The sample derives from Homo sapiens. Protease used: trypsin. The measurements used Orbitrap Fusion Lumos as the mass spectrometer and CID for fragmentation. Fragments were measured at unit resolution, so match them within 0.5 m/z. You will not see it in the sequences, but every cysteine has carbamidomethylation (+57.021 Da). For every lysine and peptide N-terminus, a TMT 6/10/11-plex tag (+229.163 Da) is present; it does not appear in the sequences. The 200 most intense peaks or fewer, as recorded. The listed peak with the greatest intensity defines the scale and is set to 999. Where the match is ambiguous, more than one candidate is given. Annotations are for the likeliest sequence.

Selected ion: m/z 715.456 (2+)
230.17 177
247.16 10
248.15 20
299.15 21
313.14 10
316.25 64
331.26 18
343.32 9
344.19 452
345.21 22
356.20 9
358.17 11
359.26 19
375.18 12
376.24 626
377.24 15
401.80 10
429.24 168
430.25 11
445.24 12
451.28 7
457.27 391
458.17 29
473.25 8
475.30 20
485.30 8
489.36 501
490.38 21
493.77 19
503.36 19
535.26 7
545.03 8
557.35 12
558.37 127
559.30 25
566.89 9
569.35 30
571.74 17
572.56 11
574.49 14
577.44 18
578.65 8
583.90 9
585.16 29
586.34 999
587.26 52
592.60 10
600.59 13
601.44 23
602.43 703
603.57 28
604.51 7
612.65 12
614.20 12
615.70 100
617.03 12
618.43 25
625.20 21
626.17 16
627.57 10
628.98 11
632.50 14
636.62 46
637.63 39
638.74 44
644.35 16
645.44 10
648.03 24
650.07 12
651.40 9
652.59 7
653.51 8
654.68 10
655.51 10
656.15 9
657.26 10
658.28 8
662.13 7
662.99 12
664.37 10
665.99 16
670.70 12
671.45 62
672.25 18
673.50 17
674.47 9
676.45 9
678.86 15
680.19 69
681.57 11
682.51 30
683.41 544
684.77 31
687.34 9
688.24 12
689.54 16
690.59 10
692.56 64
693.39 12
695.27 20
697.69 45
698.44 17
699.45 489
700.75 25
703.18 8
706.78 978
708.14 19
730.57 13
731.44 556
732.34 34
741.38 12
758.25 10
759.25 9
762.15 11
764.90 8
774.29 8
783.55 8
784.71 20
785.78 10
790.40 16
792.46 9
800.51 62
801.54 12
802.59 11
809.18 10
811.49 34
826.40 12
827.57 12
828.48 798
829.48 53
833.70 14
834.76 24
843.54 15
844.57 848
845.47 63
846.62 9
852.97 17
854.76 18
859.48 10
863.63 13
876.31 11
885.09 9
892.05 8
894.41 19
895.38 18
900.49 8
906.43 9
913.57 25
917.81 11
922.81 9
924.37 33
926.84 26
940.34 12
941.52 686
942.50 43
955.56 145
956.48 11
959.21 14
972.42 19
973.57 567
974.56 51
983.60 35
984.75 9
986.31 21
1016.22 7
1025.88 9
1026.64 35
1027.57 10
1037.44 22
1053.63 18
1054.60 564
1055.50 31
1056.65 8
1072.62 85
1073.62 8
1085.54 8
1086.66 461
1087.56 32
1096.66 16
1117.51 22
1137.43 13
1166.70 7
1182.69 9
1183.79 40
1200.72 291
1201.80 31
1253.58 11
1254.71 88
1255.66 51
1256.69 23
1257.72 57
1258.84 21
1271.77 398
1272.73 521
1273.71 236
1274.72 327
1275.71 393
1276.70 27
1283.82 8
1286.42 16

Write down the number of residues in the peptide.
8 residues.

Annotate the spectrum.
376.24 y1 +K, 489.36 y2 +L, 602.43 y3 +L, 731.44 y4 +E, 844.57 y5 +I, 973.57 y6 +E, 1086.66 y7 +L, 344.19 b1 +N, 457.27 b2 +L, 586.34 b3 +E, 699.45 b4 +I, 828.48 b5 +E, 941.52 b6 +L, 1054.60 b7 +L, 955.56 y6-H2O, 569.35 b3-NH3, 811.49 b5-NH3, 316.25 a1, 429.24 a2, 558.37 a3, 671.45 a4, 913.57 a6, 1026.64 a7, 706.78 precursor-H2O++, 377.24 y1 M+1, 458.17 b2 M+1, 490.38 y2 M+1, 587.26 b3 M+1, 603.57 y3 M+1, 732.34 y4 M+1, 829.48 b5 M+1, 845.47 y5 M+1, 942.50 b6 M+1, 956.48 y6-H2O M+1, 974.56 y6 M+1, 1055.50 b7 M+1, 1087.56 y7 M+1

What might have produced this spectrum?
1) NLEIELLK (prob. 99%)

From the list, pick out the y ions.
y1, y2, y3, y4, y5, y6 and y7.

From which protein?
HAUS augmin-like complex subunit 2 (HAUS2, Q9NVX0), residues 64 to 71.

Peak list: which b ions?
b1, b2, b3, b4, b5, b6 and b7.